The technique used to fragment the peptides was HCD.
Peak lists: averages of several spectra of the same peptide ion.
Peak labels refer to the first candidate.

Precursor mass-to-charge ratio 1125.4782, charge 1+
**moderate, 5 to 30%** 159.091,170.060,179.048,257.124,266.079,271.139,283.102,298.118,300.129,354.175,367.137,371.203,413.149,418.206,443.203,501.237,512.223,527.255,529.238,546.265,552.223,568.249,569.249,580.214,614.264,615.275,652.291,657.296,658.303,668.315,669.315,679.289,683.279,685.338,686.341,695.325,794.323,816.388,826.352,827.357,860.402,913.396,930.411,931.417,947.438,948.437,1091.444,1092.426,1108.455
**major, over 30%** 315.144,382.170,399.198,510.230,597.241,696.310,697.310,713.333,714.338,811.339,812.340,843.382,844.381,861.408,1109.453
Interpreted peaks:
- 179.048: y1 +C[Carbamidomethyl]
- 266.079: y2 +S
- 413.149: y3 +F
- 683.279: y6 +GNV
- 811.339: y7 +Q
- 315.144: b2 +WQ
- 443.203: b3 +Q
- 614.264: b5 +GN
- 713.333: b6 +V
- 860.402: b7 +F
- 947.438: b8 +S
- 597.241: b5-NH3
- 695.325: b6-H2O
- 696.310: b6-NH3
- 843.382: b7-NH3
- 930.411: b8-NH3
- 685.338: a6
- 1108.455: parent-NH3
- 271.139: int GNV
- 300.129: int QGN
- 399.198: int QGNV
- 418.206: int GNVF
- 159.091: imm W
- 948.437: b8 isotope
Top hit: WQQGNVFSC[Carbamidomethyl]
ID confidence: 0.99
Mods: carbamidomethylation on C9
Monoisotopic mass: 1124.4709 Da
Share of listed intensity explained: 40%
Bond coverage: 6 of 8
Order not fixed by the main ion series: W1-Q2, G4-N5